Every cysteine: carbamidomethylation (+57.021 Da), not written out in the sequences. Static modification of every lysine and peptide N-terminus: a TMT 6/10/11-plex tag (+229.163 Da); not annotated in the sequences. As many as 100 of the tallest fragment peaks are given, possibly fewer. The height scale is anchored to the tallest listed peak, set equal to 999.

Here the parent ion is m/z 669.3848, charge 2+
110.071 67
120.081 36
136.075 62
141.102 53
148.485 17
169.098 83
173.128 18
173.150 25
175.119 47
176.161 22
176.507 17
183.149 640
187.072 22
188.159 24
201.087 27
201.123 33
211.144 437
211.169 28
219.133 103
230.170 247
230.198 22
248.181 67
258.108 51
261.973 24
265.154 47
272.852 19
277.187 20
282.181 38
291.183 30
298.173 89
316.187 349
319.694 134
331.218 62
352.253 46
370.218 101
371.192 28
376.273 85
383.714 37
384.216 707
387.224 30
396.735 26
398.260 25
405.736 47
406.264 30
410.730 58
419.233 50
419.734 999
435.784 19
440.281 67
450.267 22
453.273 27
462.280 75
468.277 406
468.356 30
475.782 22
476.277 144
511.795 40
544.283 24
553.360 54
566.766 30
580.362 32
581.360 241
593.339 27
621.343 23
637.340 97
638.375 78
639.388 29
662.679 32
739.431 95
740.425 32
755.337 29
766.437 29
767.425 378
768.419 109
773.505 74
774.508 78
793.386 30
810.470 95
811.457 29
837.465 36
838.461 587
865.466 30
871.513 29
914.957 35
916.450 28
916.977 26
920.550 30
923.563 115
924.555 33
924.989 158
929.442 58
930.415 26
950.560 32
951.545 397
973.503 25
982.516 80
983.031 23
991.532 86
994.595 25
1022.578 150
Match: THLGEALAPLS
Confidence: 0.99
PTMs: only the fixed ones
Formula: C57[13C]4H101N14[15N]O18
Bonds covered: 8 of 10
Protein match: Neurosecretory protein VGF (VGF, O15240)
Residues: 256-266
Organism: Homo sapiens
Measured neutral mass: 1336.755 Da
Ion assignments:
110.071 H immonium
141.102 AP-CO internal
169.098 AP internal
183.149 PL-CO internal
187.072 GE internal
201.087 EA internal
201.123 y2-H2O
211.144 PL internal
219.133 y2
230.170 whole tag
258.108 GEA internal
282.181 LAP internal
298.173 y3-H2O
316.187 y3
331.218 b1
371.192 LGEA internal
384.216 b5++
387.224 y4
410.730 b6-H2O++
419.734 b6++
440.281 a2
450.267 b2-H2O
468.277 b2
476.277 b7++
511.795 b8++
553.360 a3
581.360 b3
739.431 a5
767.425 b5
810.470 a6
838.461 b6
951.545 b7
1022.578 b8

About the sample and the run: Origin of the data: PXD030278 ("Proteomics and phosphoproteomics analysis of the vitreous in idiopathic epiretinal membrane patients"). Sample: Homo sapiens. Recorded for this sample: material: vitreous humor. The peptides come from proteins digested with trypsin. For these measurements the instrument was Orbitrap Exploris 480 and fragmentation was done by HCD.